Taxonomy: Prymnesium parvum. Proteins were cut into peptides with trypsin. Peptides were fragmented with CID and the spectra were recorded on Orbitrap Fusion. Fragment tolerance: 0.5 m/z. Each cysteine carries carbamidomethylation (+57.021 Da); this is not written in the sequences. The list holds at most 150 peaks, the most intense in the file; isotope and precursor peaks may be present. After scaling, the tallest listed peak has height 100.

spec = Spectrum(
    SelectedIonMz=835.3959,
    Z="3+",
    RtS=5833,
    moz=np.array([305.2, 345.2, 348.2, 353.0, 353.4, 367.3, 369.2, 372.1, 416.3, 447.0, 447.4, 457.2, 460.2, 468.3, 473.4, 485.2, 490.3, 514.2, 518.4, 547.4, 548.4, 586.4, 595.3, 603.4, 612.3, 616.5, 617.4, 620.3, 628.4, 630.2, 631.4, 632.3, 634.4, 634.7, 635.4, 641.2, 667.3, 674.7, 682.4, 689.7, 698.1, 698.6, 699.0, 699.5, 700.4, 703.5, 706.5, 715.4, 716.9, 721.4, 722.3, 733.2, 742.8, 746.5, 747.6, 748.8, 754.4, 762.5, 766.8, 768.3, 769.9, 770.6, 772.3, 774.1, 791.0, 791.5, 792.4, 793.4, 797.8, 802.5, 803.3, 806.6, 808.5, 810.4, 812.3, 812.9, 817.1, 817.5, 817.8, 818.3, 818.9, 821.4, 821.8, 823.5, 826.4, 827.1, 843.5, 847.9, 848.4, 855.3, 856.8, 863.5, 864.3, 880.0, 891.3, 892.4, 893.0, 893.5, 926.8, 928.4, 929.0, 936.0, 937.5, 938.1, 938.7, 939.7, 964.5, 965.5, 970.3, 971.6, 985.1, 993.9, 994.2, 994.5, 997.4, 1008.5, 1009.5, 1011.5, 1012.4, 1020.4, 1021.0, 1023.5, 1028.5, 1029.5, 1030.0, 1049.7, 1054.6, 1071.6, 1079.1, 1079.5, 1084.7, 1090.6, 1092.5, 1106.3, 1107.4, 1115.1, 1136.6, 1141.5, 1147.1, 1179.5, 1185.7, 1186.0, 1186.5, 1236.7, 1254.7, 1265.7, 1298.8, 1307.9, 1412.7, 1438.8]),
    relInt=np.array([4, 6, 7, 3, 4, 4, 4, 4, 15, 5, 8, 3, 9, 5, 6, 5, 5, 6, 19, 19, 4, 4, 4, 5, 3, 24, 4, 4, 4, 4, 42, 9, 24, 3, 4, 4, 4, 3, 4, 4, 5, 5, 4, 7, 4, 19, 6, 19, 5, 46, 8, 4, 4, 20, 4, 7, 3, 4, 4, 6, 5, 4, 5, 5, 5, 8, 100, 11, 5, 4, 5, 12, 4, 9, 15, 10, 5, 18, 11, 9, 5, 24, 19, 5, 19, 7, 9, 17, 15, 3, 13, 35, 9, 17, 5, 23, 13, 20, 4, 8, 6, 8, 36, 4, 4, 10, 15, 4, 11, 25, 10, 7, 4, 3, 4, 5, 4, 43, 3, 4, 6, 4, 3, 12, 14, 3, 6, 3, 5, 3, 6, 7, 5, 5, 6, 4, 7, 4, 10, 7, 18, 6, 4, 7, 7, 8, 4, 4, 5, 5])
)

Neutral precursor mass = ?
The expression (m/z − 1.00728) × 3 evaluates to 2503.166 Da.

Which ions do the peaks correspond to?
y4+ 460.2, y5+ 547.4, y6+ 634.4, y7+ 721.4, y8+ 792.4, y9+ 863.5, y10+ 964.5, y11+ 1092.5, y15++ 806.6, y16++ 880.0, y17++ 937.5, y19++ 1029.5, y20++ 1079.1, b3+ 348.2, b5+ 518.4, b6+ 631.4, b7+ 746.5, b9+ 1008.5, b10+ 1136.6, b11+ 1265.7, b12+ 1412.7, b14++ 821.4, b15++ 856.8, b16++ 892.4, b17++ 936.0, y6-H2O+ 616.5, y7-H2O+ 703.5, y18-H2O++ 985.1, b15-H2O++ 847.9, y5+ 13C 548.4, b6+ 13C 632.3, y7+ 13C 722.3, b7+ 13C 747.6, y8+ 13C 793.4, y9+ 13C 864.3, y10+ 13C 965.5, b9+ 13C 1009.5

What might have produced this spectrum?
- LAYVALDFDQEM[+15.9949]QTAASSSALEK	99%